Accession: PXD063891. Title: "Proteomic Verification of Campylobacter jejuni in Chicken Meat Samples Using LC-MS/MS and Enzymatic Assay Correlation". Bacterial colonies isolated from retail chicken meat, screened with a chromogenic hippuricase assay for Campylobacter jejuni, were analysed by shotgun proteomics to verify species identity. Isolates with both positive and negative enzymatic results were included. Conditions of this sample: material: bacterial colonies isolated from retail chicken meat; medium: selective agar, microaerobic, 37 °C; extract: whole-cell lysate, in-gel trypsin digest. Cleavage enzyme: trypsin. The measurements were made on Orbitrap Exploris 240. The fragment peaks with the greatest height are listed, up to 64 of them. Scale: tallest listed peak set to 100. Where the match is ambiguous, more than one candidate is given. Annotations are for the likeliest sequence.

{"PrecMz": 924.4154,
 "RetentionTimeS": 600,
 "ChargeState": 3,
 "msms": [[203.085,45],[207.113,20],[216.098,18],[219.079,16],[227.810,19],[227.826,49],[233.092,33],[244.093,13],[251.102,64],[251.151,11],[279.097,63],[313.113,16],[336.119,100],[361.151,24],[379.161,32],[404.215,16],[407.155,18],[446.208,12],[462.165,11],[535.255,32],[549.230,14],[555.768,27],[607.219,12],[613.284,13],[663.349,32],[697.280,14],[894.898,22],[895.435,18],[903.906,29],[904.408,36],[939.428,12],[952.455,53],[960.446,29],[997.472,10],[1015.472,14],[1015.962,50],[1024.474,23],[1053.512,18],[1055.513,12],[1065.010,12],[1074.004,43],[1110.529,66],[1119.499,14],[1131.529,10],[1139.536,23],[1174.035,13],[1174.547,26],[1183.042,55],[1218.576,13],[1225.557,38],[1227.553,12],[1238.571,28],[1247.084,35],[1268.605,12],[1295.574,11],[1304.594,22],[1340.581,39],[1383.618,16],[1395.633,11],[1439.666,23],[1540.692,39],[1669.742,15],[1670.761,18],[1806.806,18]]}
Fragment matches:
y3 404.22
y4 535.26
y5 663.35
y7 895.44
y8 952.46
y9 1053.51
y10 1110.53
y10^2 555.77
y11 1225.56
y11^2 613.28
y12 1340.58
y13 1439.67
y14 1540.69
y15 1669.74
y16 1806.81
y16^2 903.91
y17^2 960.45
y18^2 1024.47
y19^2 1074.00
y20^2 1139.54
y21^2 1183.04
y22^2 1218.58
y23^2 1247.08
y24^2 1304.59
b2 279.10
b3 336.12
b4 407.16
y16-H2O^2 894.90
y18-H2O^2 1015.47
y18-NH3^2 1015.96
y19-H2O^2 1065.01
y21-H2O^2 1174.04
y21-NH3^2 1174.55
y23-NH3^2 1238.57
y24-H2O^2 1295.57
b6-H2O 607.22
a2 251.10
a4 379.16
internal GAS 216.10
internal SM 219.08
internal DGA 244.09
internal LH 251.15
internal SMVQ 446.21
y16^2 M+1 904.41
Peptide candidates:
* YDGASMVQLHETVDDGTGTMKMQEK - 0.99
PTMs: none
Mass error: -0.2 ppm
Bond coverage: 21 of 24
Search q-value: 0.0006
Measured neutral mass: 2770.224 Da
Order taken from the database: T19-M20, Q23-K25